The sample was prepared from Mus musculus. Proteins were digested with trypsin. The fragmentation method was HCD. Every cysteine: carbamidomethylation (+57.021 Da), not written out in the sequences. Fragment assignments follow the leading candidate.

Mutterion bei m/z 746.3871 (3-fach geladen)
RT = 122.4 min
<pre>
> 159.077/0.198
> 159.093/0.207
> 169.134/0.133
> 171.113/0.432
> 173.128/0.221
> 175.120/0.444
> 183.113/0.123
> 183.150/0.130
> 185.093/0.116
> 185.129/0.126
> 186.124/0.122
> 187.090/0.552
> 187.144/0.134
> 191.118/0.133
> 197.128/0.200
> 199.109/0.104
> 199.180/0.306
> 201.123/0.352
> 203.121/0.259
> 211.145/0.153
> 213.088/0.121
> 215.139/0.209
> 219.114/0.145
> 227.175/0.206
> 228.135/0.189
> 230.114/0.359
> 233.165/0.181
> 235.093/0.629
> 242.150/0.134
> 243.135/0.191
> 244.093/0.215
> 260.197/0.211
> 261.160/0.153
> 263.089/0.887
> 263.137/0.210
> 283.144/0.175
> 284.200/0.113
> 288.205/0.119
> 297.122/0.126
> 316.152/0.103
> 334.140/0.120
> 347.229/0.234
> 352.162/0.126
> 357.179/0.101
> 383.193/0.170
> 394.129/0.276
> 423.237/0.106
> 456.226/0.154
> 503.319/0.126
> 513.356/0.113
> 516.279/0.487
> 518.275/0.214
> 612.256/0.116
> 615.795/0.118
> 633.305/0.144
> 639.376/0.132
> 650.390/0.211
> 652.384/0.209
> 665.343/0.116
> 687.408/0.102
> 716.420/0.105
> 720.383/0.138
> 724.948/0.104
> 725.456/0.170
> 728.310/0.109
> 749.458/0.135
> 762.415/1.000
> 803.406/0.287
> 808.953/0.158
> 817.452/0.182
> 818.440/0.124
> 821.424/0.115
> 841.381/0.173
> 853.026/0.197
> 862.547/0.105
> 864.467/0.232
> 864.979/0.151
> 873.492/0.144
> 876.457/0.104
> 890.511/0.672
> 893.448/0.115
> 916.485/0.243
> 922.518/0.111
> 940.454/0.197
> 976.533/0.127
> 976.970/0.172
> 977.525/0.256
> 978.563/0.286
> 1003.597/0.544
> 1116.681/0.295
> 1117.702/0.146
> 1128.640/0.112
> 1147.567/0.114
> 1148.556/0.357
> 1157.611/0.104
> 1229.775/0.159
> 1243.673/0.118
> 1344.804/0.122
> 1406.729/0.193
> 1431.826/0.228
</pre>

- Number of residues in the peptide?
  Residue count: 19.

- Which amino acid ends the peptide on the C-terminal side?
  Arginine, symbol R.

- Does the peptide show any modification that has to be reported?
  No, there is none to report.

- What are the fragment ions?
  175.120 y1, 423.237 y3, 762.415 y6, 890.511 y7, 1003.597 y8, 1116.681 y9, 1229.775 y10, 1344.804 y11, 1431.826 y12, 716.420 y12(2+), 808.953 y14(2+), 922.518 y16(2+), 263.089 b2, 394.129 b3, 873.492 y7-NH3, 864.467 y15-NH3(2+), 235.093 a2, 316.152 internal SDL

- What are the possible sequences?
  MMMVQNASDLLIKPLETFR
Reliability: near certain
Competing matches: n/a

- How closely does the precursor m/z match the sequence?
  Calculation gives m/z 746.3879, hence an error of -1.0 ppm.

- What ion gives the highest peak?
  mz=762.415; ion=y6; description=the last 6 residues (PLETFR), charge 1+

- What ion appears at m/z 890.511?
  The signal at m/z 890.511 is annotated y7: the last 7 residues (KPLETFR), charge 1+.